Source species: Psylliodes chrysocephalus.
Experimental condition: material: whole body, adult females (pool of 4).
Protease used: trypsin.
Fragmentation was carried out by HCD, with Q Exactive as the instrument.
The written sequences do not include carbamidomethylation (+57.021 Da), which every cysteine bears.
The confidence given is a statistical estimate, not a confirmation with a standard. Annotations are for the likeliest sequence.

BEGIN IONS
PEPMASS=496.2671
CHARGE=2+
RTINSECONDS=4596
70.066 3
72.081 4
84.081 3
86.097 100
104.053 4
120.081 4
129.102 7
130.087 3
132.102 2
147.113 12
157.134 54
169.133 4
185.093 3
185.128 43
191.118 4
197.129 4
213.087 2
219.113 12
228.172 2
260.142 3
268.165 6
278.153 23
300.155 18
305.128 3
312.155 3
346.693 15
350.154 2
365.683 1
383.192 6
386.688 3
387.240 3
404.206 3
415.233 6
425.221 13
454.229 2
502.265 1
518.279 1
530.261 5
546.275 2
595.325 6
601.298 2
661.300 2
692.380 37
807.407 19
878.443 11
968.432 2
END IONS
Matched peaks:
147.113,y1 +K
278.153,y2 +M
425.221,y3 +F
595.325,y5 +VA
692.380,y6 +P
346.693,y6++
807.407,y7 +D
404.206,y7++
878.443,y8 +A
185.128,b2 +LA
300.155,b3 +D
129.102,y1-H2O
130.087,y1-NH3
260.142,y2-H2O
157.134,a2
169.133,int PV-CO
185.093,int DP-CO
191.118,int AF-CO
197.129,int PV
213.087,int DP
219.113,int AF
268.165,int PVA
312.155,int DPV
350.154,int AFM
383.192,int ADPV
415.233,int PVAF
546.275,int PVAFM
70.066,imm. P
72.081,imm. V
84.081,imm. K-NH3
86.097,imm. L/I
104.053,imm. M
120.081,imm. F
Assignment: LADPVAFMK
Conf.: 99%
Monoisotopic mass: 990.5208 Da
Explained intensity: 94%
Cleavages seen: 7 of 8
Source protein: ADP/ATP translocase (PSYICH_LOCUS1589, A0A9P0G7R3)
Location: 3-11
Protein's organism: Psylliodes chrysocephalus
Measured neutral mass: 990.520 Da
Termini: one end was not made by the enzyme